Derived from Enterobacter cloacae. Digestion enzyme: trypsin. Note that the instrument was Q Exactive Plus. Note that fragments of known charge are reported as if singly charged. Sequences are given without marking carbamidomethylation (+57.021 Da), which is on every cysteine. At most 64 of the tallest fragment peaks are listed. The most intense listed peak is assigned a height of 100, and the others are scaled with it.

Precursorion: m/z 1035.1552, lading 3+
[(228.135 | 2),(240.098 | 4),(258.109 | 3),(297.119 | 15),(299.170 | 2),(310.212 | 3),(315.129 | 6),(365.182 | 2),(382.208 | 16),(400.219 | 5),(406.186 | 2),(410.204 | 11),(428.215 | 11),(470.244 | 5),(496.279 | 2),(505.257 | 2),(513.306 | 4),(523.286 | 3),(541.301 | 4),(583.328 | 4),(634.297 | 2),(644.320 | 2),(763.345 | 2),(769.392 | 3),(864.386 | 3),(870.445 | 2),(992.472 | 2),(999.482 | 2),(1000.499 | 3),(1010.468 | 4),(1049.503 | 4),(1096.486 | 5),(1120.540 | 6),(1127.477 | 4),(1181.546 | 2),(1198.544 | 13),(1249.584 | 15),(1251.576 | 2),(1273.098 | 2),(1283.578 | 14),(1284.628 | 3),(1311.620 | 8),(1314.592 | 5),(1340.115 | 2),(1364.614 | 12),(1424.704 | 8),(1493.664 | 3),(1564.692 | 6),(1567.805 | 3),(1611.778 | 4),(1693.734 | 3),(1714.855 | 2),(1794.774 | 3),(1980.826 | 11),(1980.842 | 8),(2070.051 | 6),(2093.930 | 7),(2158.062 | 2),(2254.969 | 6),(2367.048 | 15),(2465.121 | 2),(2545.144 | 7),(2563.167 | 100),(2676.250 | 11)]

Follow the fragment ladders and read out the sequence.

Precursor: m/z 1035.1552; charge: 3+; neutral mass: 3102.444 Da.

y ions, from the C-terminus, starting at water plus a proton (19.018):
y ion 406.186: +387.168 = an unassigned stretch
y ion 505.257: +99.071 = V
y ion 634.297: +129.040 = E
y ion 763.345: +129.048 = E
y ion 864.386: +101.041 = T
y ion 992.472: +128.086 = K
y ion 1049.503: +57.031 = G
y ion 1120.540: +71.037 = A
y ion 1249.584: +129.044 = E
y ion 1364.614: +115.030 = maybe D
y ion 1493.664: +129.050 = E
y ion 1564.692: +71.028 = A
y ion 1693.734: +129.042 = E
y ion 1794.774: +101.040 = T
y ion 1980.842: +186.068 = a gap consistent with W, or A + D, or E + G
y ion 2093.930: +113.088 = L/I
y ion 2367.048: +273.118 = a gap consistent with C(+57.02) + L/I, or S + W
y ion 2563.167: +196.119 = a gap consistent with P + V
y ion 2676.250: +113.083 = L/I
From the last y ion up to MH+: 427.20 = an unassigned stretch

b series, reading in from the N-terminus, initial value a proton (1.007):
b2 258.109: +257.102 = a gap consistent with A + W, or C(+57.02) + P, or E + Q
b3 315.129: +57.020 = G
b4 428.215: +113.086 = L/I
b5 541.301: +113.086 = L/I

Putting the steps together: {257.102}GLL{196.119}{273.118}L{186.068}TEAE{115.030}EAGKTEEV{387.168}. This is not a full sequence. L = Leu or Ile.

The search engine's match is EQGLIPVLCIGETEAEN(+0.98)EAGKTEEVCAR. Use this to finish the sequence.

257.102: EQ, 257.101 by calculation
196.119: PV, 196.121 by calculation
273.118: LC(+57.02), 273.115 by calculation
186.068: GE, 186.064 by calculation
115.030: N(+0.98), 115.027 by calculation
387.168: C(+57.02)AR, 387.169 by calculation
Peptide mass: 3102.449 Da (calculated).

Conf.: 99%
Peak identities: b2-H2O = 240.098, b2 = 258.109, b3-H2O = 297.119, int QGL = 299.170, int IPV = 310.212, b3 = 315.129, a4 = 400.219, y3 = 406.186, b4-H2O = 410.204, b4 = 428.215, int PVLC = 470.244, y4 = 505.257, a5 = 513.306, b5-H2O = 523.286, b5 = 541.301, int PVLCI = 583.328, y5 = 634.297, y6 = 763.345, y7 = 864.386, y8 = 992.472, y9 = 1049.503, y10 = 1120.540, y20 2+ = 1127.477, y11 = 1249.584, y23-H2O 2+ = 1273.098, y12 = 1364.614, y13 = 1493.664, y14 = 1564.692, y15 = 1693.734, y16 = 1794.774, y18 = 1980.842, y19 = 2093.930, y21 = 2367.048, y23-H2O = 2545.144, y23 = 2563.167, y24 = 2676.250